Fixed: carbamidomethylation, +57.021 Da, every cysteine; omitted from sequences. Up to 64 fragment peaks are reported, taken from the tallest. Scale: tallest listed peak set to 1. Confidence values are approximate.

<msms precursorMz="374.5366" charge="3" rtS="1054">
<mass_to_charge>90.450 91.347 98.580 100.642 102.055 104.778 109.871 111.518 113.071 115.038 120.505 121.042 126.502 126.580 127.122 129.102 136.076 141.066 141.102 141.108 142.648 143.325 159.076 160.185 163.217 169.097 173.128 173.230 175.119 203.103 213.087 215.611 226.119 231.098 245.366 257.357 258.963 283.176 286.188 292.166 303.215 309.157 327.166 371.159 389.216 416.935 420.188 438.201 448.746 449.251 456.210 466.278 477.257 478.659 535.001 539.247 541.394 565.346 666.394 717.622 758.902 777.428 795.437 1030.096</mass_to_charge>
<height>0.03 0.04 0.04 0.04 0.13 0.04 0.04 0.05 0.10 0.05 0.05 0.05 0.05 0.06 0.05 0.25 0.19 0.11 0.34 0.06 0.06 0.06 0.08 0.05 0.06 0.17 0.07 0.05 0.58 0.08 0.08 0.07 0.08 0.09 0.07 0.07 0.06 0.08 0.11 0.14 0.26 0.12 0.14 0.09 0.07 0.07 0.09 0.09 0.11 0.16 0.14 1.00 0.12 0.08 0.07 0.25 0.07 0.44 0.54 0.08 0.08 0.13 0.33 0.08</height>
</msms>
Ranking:
1) PAGTETVYKR 99%
Mods: none | Molecular formula: C49H80N14O16 | Calculated mass: 1120.5877 Da | Mass error: +0.3 ppm | Explained intensity: 73% | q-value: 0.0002 | Observed mass: 1120.588 Da
Fragment annotation:
- immonium E, 102.055
- immonium Y, 136.076
- internal GT-H2O, 141.066
- a2, 141.102
- internal GT, 159.076
- b2, 169.097
- y1, 175.119
- internal TE-CO, 203.103
- internal TE-H2O, 213.087
- b3, 226.119
- internal TE, 231.098
- y4 2+, 283.176
- y2-NH3, 286.188
- internal YK, 292.166
- y2, 303.215
- b4-H2O, 309.157
- b4, 327.166
- y6-H2O 2+, 389.216
- b5-H2O, 438.201
- y7 2+, 448.746
- y3-NH3, 449.251
- b5, 456.210
- y3, 466.278
- y8 2+, 477.257
- b6-H2O, 539.247
- y4, 565.346
- y5, 666.394
- y6-H2O, 777.428
- y6, 795.437

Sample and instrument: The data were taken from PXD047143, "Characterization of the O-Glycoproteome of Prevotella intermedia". The analysed material came from Prevotella intermedia ATCC 25611 = DSM 20706. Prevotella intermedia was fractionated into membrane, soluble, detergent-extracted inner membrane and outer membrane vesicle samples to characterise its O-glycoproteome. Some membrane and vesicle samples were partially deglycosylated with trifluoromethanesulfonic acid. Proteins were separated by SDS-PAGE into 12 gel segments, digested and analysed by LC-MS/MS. Sample conditions: strain: ATCC 25611. Digestion enzyme: trypsin. The mass spectrometer used for acquisition was Orbitrap Fusion Lumos.